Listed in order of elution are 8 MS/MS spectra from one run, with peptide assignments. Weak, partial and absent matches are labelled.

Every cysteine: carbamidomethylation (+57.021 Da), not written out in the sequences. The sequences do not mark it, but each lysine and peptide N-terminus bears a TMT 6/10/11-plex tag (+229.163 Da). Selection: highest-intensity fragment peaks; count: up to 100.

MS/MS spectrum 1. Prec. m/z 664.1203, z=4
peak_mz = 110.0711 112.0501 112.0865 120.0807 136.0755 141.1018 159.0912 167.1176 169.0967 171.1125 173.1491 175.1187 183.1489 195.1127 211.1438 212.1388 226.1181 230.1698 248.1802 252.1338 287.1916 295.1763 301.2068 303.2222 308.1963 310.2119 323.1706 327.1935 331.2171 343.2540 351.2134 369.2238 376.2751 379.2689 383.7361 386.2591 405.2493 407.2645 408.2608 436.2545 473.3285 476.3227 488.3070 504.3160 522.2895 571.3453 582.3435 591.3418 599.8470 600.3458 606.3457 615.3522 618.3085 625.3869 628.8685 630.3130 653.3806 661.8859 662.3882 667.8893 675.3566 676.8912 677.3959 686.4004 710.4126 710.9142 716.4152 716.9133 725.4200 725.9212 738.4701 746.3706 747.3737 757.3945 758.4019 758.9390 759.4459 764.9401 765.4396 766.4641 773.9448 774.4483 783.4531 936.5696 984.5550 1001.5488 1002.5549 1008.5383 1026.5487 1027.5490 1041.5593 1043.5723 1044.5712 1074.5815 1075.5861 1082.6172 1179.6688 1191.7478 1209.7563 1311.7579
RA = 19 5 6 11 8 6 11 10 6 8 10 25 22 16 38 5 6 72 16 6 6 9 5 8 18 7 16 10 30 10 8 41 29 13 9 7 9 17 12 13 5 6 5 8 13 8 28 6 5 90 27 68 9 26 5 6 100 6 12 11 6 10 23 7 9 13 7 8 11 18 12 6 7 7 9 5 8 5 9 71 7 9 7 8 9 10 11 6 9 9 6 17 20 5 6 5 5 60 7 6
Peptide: TPPGALLGAPPPLVPAPRPSS[Phospho]PPR with an M+2 precursor (75%); or TPPGALLGAPPPLVPAPRPS[Phospho]SPPR with an M+2 precursor (15%)
The fragments leave the site open.
What each peak is (first sequence): y1 at 175.12, y3 at 369.22, b1 at 331.22, b4 at 582.34, b5 at 653.38, b6 at 766.46, b8 at 936.57, y3-H2O at 351.21, y10-H3PO4 at 1043.57, y10-H3PO4^2+ at 522.29, y13-H3PO4^2+ at 676.89, y14-H3PO4^2+ at 725.42, y15-H3PO4^2+ at 773.94, a1 at 303.22, a5 at 625.39, a6 at 738.47, PGA internal at 226.12, PPG internal at 252.13, PPL internal at 308.20, PLV internal at 310.21, PPGA internal at 323.17, PPPL internal at 405.25, PPLV internal at 407.26, PPGAL internal at 436.25, PPPLV internal at 504.32, immonium R-NH3 at 112.09, intact tag at 230.17, y13-H3PO4^2+ 13C at 677.40, y14-H3PO4^2+ 13C at 725.92, y15-H3PO4^2+ 13C at 774.45, y10-H3PO4 13C at 1044.57

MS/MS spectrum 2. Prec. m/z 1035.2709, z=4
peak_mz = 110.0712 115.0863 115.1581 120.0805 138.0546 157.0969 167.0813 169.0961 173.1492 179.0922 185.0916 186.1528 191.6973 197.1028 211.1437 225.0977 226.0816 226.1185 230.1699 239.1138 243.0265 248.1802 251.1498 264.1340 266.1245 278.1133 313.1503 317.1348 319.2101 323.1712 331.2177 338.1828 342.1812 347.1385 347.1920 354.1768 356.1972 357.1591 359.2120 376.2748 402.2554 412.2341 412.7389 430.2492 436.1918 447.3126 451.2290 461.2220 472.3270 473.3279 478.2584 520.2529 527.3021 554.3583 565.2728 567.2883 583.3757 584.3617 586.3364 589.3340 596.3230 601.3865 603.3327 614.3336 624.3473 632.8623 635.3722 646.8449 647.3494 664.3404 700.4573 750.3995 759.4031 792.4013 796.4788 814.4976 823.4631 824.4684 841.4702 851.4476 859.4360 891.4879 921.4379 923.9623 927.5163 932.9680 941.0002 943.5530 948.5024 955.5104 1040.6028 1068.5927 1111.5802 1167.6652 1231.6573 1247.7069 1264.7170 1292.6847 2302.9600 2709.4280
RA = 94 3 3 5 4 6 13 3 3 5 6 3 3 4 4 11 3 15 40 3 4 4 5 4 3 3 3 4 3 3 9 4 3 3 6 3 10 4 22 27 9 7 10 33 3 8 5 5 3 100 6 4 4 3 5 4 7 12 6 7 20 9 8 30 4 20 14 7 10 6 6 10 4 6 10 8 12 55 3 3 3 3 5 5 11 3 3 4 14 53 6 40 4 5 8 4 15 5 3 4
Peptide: EAPSPLMIHSPQMS[Phospho]QFQSLTHQSPPQQNVQPK with an M+2 precursor (40%); or EAPSPLMIHSPQMSQFQSLTHQS[Phospho]PPQQNVQPK with an M+2 precursor (35%); or EAPSPLMIHSPQMSQFQS[Phospho]LTHQSPPQQNVQPK with an M+2 precursor (10%); or EAPSPLMIHSPQMSQFQSLT[Phospho]HQSPPQQNVQPK with an M+2 precursor (5%)
The fragments leave the site open.
What each peak is (first sequence): y1 at 376.27, y2 at 473.33, y3 at 601.39, y4 at 700.46, y5 at 814.50, y8 at 1167.67, y9 at 1264.72, y9^2+ at 632.86, b1 at 359.21, b2 at 430.25, b3 at 527.30, b4 at 614.33, b6 at 824.47, b7 at 955.51, b8 at 1068.59, b9^2+ at 603.33, b10 at 1292.68, b10^2+ at 646.84, b12^2+ at 759.40, y3-H2O at 583.38, y3-NH3 at 584.36, y9-NH3^2+ at 624.35, b2-H2O at 412.23, b4-H2O at 596.32, b12-H2O^2+ at 750.40, b14-H3PO4^2+ at 859.44, a1 at 331.22, a2 at 402.26, a4 at 586.34, a6 at 796.48, a7 at 927.52, a8 at 1040.60, PS-CO internal at 157.10, PS-H2O internal at 167.08, AP internal at 169.10, PS internal at 185.09, HS-CO internal at 197.10, PL internal at 211.14, HS internal at 225.10, PQ internal at 226.12, TH internal at 239.11, IH internal at 251.15, HQ internal at 266.12, SPQ internal at 313.15, PPQ internal at 323.17, IHS internal at 338.18, PLM internal at 342.18, PQQ internal at 354.18, PQM internal at 357.16, PPQQ internal at 451.23, PPQQN internal at 565.27, PQQNV internal at 567.29, PPQQNV internal at 664.34, immonium H at 110.07, immonium F at 120.08, intact tag at 230.17, b10^2+ 13C at 647.35

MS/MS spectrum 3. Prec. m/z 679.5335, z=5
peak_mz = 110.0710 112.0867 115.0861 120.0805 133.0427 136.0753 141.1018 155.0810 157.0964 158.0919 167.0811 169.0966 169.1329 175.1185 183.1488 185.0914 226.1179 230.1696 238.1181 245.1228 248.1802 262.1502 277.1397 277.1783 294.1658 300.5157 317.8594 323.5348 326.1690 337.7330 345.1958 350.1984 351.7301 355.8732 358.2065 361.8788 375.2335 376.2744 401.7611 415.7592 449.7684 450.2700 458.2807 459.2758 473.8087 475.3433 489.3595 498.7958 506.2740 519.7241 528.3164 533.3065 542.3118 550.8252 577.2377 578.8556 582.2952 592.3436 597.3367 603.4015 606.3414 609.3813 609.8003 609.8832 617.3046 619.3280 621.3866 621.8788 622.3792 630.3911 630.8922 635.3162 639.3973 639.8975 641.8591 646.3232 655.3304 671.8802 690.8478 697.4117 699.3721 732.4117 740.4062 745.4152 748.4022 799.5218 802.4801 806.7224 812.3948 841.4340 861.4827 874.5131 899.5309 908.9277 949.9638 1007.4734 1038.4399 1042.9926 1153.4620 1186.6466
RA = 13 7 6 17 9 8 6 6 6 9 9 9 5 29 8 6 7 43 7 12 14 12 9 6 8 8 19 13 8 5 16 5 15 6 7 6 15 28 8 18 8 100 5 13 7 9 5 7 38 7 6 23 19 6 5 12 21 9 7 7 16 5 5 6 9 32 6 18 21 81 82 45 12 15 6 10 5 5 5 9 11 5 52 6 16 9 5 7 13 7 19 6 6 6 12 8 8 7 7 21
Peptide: DKQSPS[Phospho]QAN[Deamidated]GCSDHRPIDILEMLSR (85%)
What each peak is: y1 at 175.12, y2 at 262.15, y3 at 375.23, y4 at 506.27, y5 at 635.32, y6 at 748.40, y7 at 861.48, y10 at 1186.65, y11^2+ at 671.88, y12^2+ at 740.41, y14^2+ at 841.43, y16^2+ at 949.96, y17^2+ at 1007.47, y18^2+ at 1042.99, b1 at 345.20, b2^2+ at 351.73, b3^2+ at 415.76, b4^2+ at 459.28, b7^2+ at 655.33, b8^2+ at 690.85, y1-NH3 at 158.09, y2-NH3 at 245.12, y3-NH3 at 358.21, y5-H2O at 617.30, b4-H2O at 899.53, b4-H2O^2+ at 450.27, b5-H2O^2+ at 498.80, b6-H3PO4^2+ at 542.31, b6-H2O^2+ at 582.30, b7-H3PO4^2+ at 606.34, b7-H2O^2+ at 646.32, b8-H3PO4^2+ at 641.86, b9-H3PO4^2+ at 699.37, b13-H3PO4^2+ at 908.93, SP-CO internal at 157.10, SP-H2O internal at 167.08, SP internal at 185.09, HR internal at 294.17, PID internal at 326.17, immonium H at 110.07, immonium R-NH3 at 112.09, immonium C(cam) at 133.04, intact tag at 230.17

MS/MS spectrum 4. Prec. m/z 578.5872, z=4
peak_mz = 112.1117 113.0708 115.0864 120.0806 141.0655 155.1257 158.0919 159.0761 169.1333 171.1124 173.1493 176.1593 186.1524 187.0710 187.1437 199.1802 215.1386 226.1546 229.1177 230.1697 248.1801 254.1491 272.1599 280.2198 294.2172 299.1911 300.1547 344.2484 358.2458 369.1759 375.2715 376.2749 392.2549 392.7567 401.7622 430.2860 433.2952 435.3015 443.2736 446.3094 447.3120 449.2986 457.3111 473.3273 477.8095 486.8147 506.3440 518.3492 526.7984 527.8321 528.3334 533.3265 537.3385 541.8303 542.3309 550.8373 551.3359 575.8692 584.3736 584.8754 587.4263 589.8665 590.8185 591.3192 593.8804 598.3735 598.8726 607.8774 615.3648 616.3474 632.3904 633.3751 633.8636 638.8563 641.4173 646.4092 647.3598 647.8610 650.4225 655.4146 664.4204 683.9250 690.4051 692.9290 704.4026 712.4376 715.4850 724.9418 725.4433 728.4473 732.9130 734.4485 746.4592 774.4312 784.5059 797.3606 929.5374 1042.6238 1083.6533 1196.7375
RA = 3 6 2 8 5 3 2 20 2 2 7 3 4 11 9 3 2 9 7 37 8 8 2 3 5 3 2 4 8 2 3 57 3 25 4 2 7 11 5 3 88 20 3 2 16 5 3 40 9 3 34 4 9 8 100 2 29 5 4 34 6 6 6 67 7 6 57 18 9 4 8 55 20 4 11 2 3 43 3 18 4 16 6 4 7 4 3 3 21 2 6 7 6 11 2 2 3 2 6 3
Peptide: KQS[Phospho]LGELIGTLNAAK with an M+1 precursor (99%)
What each peak is: y1 at 376.27, y2 at 447.31, y3 at 518.35, y4 at 632.39, b1 at 587.43, b1^2+ at 294.22, b2 at 715.49, b2^2+ at 358.25, b5^2+ at 526.80, b6^2+ at 591.32, b7^2+ at 647.86, b8^2+ at 704.40, b9^2+ at 732.91, y2-NH3 at 430.29, y4-NH3 at 615.36, y5-NH3 at 728.45, y7-H2O^2+ at 443.27, b3-H3PO4 at 784.51, b3-H3PO4^2+ at 392.76, b4-H3PO4^2+ at 449.30, b5-H3PO4^2+ at 477.81, b6-H3PO4 at 1083.65, b6-H3PO4^2+ at 542.33, b7-H3PO4 at 1196.74, b7-H3PO4^2+ at 598.87, b7-H2O^2+ at 638.86, b8-H3PO4^2+ at 655.41, b9-H3PO4^2+ at 683.93, b10-H3PO4^2+ at 734.45, b10-H2O^2+ at 774.43, GT-H2O internal at 141.07, GT internal at 159.08, LG internal at 171.11, GE internal at 187.07, TL-CO internal at 187.14, TL internal at 215.14, IGT-H2O internal at 254.15, IGT internal at 272.16, LGE internal at 300.15, intact tag at 230.17

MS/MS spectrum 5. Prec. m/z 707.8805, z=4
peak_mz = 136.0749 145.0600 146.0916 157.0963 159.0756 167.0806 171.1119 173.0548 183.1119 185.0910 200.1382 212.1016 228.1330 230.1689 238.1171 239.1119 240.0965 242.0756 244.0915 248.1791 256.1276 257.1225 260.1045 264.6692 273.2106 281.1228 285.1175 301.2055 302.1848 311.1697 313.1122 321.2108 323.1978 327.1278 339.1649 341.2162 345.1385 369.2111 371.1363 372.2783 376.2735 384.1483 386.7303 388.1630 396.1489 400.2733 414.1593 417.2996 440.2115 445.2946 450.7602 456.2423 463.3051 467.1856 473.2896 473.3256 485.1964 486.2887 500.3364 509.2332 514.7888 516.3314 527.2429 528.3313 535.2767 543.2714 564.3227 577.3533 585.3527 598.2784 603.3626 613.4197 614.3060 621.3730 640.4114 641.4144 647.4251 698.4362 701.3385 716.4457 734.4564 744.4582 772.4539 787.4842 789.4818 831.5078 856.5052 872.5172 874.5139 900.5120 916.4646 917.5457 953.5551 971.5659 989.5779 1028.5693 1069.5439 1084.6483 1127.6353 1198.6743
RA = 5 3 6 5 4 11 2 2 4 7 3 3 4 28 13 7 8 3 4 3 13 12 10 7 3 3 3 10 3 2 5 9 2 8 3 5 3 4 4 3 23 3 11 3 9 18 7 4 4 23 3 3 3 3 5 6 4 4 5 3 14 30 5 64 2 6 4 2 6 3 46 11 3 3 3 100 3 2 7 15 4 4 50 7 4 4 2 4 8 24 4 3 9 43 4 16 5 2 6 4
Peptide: AVQLMQQVASNGATLP[Oxidation]SALSAS[Phospho]K with an M+2 precursor (99%)
What each peak is: y1 at 376.27, y2 at 543.27, y3 at 614.31, y4 at 701.34, b1 at 301.21, b2 at 400.27, b3 at 528.33, b4 at 641.41, b5 at 772.45, b6 at 900.51, b7 at 1028.57, b8 at 1127.64, b9 at 1198.67, y2-H3PO4 at 445.29, y3-H3PO4 at 516.33, y4-H3PO4 at 603.36, y4-H3PO4^2+ at 302.18, y5-H3PO4 at 716.45, y6-H3PO4 at 787.48, y7-H3PO4 at 874.51, a1 at 273.21, a2 at 372.28, a3 at 500.34, a4 at 613.42, a5 at 744.46, a6 at 872.52, AS internal at 159.08, VA internal at 171.11, VQ-CO internal at 200.14, VQ internal at 228.13, QQ internal at 257.12, MQ internal at 260.10, VQL internal at 341.22, MQQ internal at 388.16, intact tag at 230.17

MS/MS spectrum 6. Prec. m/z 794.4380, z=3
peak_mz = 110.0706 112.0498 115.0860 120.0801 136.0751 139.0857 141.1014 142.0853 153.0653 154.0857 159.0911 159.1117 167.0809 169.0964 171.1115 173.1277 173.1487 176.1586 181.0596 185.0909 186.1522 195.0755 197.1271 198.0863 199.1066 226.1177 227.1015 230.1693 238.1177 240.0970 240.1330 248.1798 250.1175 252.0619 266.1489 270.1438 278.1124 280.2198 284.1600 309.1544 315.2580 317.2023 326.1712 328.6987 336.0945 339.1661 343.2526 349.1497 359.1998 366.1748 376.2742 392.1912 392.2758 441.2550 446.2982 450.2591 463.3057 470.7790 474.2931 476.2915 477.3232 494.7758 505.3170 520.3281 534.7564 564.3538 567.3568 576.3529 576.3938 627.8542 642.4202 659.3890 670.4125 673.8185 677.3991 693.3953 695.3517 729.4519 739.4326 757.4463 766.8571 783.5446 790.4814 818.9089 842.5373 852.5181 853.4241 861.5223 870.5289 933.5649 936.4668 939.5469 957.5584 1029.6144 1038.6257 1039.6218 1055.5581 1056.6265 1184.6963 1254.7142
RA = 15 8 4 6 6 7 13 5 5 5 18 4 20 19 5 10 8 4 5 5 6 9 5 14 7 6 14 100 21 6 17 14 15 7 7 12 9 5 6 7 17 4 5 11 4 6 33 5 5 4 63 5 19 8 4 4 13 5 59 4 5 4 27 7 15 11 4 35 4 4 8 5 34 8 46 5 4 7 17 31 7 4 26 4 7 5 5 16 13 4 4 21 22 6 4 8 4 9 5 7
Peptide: LMPVSLSVQS[Phospho]PAALTAEK with an M+1 precursor (98%)
What each peak is: y1 at 376.27, y2 at 505.32, y3 at 576.35, y4 at 677.40, y5 at 790.48, y6 at 861.52, y8 at 1029.61, b1 at 343.25, b2 at 474.29, b4 at 670.41, b5 at 757.45, b6 at 870.53, b7 at 957.56, b8 at 1056.63, b9 at 1184.70, y4-H2O at 659.39, b5-H2O at 739.43, b6-H2O at 852.52, b7-H2O at 939.55, b8-H2O at 1038.63, a1 at 315.26, a2 at 446.30, a4 at 642.42, a5 at 729.45, a6 at 842.54, PA-CO internal at 141.10, PA internal at 169.10, PV internal at 197.13, PAA internal at 240.13, PVS-H2O internal at 266.15, PVS internal at 284.16, S[Phospho]PA internal at 336.09, intact tag at 230.17, b8-H2O 13C at 1039.62

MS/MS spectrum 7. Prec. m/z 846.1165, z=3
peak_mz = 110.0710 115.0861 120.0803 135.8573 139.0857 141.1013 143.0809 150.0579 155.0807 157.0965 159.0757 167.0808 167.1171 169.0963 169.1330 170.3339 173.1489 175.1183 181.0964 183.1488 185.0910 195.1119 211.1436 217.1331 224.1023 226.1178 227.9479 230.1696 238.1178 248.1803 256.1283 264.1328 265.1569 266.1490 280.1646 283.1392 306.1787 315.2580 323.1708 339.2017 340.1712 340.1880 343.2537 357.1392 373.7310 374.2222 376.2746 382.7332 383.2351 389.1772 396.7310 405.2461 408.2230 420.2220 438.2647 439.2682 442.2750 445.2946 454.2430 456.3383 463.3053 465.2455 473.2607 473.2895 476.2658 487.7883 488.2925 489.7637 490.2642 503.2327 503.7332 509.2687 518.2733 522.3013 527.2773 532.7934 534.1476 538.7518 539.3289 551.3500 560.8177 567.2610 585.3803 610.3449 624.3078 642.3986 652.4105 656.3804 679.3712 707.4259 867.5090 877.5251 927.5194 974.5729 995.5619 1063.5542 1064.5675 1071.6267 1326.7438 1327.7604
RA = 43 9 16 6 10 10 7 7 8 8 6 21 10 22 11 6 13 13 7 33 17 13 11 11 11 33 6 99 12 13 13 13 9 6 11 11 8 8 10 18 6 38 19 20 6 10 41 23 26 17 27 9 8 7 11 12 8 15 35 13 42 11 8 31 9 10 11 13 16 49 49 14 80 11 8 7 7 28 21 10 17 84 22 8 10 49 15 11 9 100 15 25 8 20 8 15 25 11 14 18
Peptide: GSVHS[Phospho]LDAGLLLPSGDPFSK with an M+1 precursor (99%)
What each peak is: y1 at 376.27, y2 at 463.31, y4 at 707.43, y8 at 1063.55, b2 at 374.22, b3 at 473.29, b4 at 610.34, b5^2+ at 389.18, b7^2+ at 503.23, b8^2+ at 538.75, b9^2+ at 567.26, b5-H3PO4 at 679.37, b5-H3PO4^2+ at 340.19, b6-H3PO4^2+ at 396.73, b7-H3PO4^2+ at 454.24, b8-H3PO4^2+ at 489.76, b9-H3PO4^2+ at 518.27, a3 at 445.29, PSGD internal at 357.14, immonium H at 110.07, immonium F at 120.08, intact tag at 230.17, b8-H3PO4^2+ 13C at 490.26, b7^2+ 13C at 503.73

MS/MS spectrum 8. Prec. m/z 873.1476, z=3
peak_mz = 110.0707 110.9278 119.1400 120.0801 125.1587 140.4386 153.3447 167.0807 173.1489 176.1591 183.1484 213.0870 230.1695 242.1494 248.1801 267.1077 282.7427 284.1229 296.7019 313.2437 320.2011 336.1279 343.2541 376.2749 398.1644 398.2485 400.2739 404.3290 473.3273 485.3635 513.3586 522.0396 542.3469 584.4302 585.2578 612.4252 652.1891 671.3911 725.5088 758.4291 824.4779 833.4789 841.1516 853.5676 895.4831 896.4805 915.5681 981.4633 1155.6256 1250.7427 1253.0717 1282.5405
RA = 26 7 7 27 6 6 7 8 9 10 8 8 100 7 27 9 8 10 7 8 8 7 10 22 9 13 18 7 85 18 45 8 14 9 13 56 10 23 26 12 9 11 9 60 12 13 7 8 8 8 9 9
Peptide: LGLVLQPDAGGLFLSHES[Phospho]PK with an M+1 precursor (99%)
What each peak is: y1 at 376.27, y2 at 473.33, b1 at 343.25, b2 at 400.27, b3 at 513.36, b4 at 612.43, b5 at 725.51, b6 at 853.57, b11 at 1250.74, y3-H3PO4 at 542.35, y4-H3PO4 at 671.39, y6-H3PO4 at 895.48, y8-H3PO4 at 1155.63, a3 at 485.36, a4 at 584.43, PD internal at 213.09, LQ internal at 242.15, HE internal at 267.11, PDA internal at 284.12, PDAGG internal at 398.16, immonium H at 110.07, immonium F at 120.08, intact tag at 230.17, y6-H3PO4 13C at 896.48

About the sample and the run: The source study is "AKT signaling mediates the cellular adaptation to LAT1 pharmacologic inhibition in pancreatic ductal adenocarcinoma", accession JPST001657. The sample is from Homo sapiens. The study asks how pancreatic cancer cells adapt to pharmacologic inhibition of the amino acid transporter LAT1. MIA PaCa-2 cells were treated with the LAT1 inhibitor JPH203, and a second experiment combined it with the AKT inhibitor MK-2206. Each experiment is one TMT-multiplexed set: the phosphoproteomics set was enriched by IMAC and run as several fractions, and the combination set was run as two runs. Cell lysates digested, labelled with tandem mass tags, phosphopeptides enriched by immobilized metal affinity chromatography (stepwise elution fractions); LC-MS/MS on a Q Exactive with MS2-based TMT quantitation. Enzyme used for proteolysis: trypsin. Spectrometer: Q Exactive.